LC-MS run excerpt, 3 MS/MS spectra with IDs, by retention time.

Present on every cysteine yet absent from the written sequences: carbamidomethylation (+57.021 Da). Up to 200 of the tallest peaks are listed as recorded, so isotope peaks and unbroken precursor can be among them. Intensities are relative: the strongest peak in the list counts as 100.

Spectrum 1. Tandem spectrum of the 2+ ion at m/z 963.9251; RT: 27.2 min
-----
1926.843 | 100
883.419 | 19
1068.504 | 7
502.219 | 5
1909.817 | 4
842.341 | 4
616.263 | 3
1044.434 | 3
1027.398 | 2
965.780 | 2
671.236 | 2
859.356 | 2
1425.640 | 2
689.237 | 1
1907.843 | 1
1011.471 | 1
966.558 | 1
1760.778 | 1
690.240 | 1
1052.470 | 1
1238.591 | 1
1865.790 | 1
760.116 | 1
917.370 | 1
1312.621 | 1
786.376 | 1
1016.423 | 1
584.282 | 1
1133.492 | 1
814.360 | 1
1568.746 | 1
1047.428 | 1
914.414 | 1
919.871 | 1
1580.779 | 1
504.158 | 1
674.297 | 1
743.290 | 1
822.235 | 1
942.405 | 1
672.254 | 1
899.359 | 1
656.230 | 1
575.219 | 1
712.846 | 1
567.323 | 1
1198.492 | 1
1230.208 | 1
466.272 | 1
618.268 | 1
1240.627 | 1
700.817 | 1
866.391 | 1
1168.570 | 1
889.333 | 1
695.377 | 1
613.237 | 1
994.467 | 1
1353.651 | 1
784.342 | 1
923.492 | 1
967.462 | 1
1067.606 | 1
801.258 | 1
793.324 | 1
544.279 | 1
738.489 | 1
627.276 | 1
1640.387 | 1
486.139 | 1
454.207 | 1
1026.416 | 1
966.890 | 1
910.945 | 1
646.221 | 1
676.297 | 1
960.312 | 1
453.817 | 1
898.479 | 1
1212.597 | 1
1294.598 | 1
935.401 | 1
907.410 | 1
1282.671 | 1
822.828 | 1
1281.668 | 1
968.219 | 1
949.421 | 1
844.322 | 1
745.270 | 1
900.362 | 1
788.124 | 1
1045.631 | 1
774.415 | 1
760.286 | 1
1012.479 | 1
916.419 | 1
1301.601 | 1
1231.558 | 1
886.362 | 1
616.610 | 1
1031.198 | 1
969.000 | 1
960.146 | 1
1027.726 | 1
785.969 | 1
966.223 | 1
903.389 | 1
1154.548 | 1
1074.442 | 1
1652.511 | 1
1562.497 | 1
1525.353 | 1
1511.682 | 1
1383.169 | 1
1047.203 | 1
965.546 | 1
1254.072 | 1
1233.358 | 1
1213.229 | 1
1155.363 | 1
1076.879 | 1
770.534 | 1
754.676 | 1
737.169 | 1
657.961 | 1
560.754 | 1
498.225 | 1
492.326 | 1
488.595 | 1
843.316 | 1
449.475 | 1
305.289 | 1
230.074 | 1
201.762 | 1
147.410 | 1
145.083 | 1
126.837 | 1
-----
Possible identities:
1. NEDGSWAVGQPGLNPDDR (very likely)
Precursor mass error: -7.6 ppm; Bonds covered: 12 of 17
Assigned peaks: 486.139 b5-NH3; 502.219 y4; 584.282 y11 2+; 616.263 y5; 671.236 b6-H2O; 689.237 b6; 690.240 b6 M+1; 712.846 y13 2+; 760.286 b7; 786.376 y7; 842.341 b8-NH3; 859.356 b8; 866.391 y8-NH3; 883.419 y8; 899.359 b9-NH3; 900.362 b9-NH3 M+1; 994.467 y9-NH3; 1011.471 y9; 1012.479 y9 M+1; 1026.416 b10-H2O; 1027.398 b10-NH3; 1044.434 b10; 1068.504 y10; 1198.492 b12; 1238.591 y12; 1425.640 b14; 1511.682 y14; 1568.746 y15; 1926.843 p

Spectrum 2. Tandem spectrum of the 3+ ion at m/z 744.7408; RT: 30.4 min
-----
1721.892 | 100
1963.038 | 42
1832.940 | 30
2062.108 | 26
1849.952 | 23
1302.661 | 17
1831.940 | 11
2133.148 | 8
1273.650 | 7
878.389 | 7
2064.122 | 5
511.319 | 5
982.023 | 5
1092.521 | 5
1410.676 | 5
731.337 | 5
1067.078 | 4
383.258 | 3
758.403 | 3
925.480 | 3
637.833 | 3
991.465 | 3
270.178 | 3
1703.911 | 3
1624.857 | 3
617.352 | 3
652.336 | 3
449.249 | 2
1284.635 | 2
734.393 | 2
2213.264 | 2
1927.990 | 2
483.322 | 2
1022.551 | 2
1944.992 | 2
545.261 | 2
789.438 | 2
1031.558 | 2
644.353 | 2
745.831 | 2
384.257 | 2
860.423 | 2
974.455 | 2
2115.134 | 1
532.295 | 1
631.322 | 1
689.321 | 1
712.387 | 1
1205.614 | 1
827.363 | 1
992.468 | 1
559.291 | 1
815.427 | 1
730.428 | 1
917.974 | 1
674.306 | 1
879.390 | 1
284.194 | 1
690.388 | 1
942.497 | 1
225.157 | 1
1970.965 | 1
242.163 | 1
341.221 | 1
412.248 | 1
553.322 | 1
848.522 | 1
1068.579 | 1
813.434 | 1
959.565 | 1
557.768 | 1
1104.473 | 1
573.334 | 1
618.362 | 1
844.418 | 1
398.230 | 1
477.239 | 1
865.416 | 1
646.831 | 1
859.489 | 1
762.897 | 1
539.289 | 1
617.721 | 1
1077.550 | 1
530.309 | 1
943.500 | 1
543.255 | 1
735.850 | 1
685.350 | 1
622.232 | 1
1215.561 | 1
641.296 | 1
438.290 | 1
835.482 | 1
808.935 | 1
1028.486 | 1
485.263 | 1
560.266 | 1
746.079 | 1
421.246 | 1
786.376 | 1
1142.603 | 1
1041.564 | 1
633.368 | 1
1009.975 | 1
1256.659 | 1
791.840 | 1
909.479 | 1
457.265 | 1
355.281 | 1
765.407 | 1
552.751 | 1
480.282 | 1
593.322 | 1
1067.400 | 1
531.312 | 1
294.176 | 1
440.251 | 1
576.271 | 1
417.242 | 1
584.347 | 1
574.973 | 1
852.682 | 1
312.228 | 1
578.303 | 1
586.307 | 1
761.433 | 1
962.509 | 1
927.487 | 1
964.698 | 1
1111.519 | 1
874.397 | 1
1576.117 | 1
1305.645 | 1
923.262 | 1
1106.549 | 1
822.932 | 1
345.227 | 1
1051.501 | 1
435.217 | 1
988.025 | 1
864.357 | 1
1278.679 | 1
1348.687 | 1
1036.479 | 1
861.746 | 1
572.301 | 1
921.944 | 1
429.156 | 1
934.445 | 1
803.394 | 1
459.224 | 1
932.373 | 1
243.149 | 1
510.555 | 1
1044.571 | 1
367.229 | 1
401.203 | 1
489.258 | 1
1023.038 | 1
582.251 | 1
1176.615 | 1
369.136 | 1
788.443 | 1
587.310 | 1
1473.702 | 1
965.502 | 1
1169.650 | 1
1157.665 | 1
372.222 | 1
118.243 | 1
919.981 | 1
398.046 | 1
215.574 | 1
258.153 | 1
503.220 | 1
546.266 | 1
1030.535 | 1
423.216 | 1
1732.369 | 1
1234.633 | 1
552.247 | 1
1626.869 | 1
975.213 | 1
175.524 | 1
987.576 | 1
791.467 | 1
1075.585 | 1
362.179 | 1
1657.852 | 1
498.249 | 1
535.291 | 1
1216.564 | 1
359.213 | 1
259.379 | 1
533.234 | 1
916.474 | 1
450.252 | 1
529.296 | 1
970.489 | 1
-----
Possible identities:
1. VAVLQPTLHPTSEELSIGNVK (very likely)
Precursor mass error: -7.0 ppm; Bonds covered: 13 of 20
Assigned peaks: 270.178 b3; 284.194 int(AVL); 383.258 b4; 417.242 y4; 421.246 y8-H2O 2+; 449.249 int(PTLH); 450.252 int(PTLH) M+1; 480.282 b9 2+; 483.322 a5; 511.319 b5; 617.352 y6; 730.428 y7; 859.489 y8; 916.474 y17-H2O 2+; 925.480 y17 2+; 959.565 b9; 982.023 y18 2+; 1022.551 y19-H2O 2+; 1023.038 y19-NH3 2+; 1031.558 y19 2+; 1067.078 y20 2+; 1157.665 b11; 1176.615 y11; 1273.650 y12; 1624.857 y15; 1703.911 y16-H2O; 1721.892 y16; 1831.940 y17-H2O; 1832.940 y17-NH3; 1849.952 y17; 1963.038 y18; 2062.108 y19; 2115.134 y20-H2O; 2133.148 y20
Probably co-isolated: GEPITLFGEGPSER, 2+, precursor 744.87. Ions: 498.249 b5; 545.261 y5; 674.306 y6; 758.403 b7; 815.427 b8; 878.389 y8; 1092.521 y10; 1205.614 y11; 1302.661 y12

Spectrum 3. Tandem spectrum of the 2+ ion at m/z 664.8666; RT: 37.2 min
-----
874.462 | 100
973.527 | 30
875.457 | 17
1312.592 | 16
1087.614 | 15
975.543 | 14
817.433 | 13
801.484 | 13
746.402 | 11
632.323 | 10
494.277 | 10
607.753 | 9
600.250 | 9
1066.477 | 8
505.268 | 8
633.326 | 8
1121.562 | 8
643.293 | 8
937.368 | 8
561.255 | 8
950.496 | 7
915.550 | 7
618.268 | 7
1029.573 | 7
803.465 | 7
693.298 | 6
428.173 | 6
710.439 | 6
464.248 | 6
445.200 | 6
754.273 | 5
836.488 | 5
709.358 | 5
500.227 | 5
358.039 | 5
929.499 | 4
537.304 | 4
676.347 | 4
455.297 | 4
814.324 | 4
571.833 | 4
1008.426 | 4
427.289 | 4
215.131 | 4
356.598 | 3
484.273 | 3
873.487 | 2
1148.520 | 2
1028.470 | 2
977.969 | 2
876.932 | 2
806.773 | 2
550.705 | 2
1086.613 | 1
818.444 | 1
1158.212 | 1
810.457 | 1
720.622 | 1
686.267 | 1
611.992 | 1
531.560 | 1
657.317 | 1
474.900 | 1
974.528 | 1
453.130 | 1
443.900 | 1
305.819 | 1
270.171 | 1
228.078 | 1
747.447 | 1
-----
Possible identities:
1. ELLVGAIEELSR (very likely)
Precursor mass error: -12.1 ppm; Bonds covered: 5 of 11
Assigned peaks: 746.402 y6; 817.433 y7; 874.462 y8; 973.527 y9; 974.528 y9 M+1; 1086.613 y10

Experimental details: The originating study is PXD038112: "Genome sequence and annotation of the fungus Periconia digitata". Derived from Periconia digitata. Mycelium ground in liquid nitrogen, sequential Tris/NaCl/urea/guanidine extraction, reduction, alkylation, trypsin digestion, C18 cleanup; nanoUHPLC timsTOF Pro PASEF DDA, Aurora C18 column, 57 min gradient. Conditions of this sample: strain: Y3 (CNCM I-4278); material: mycelium. Enzyme used for proteolysis: trypsin. Note that the instrument was timsTOF Pro.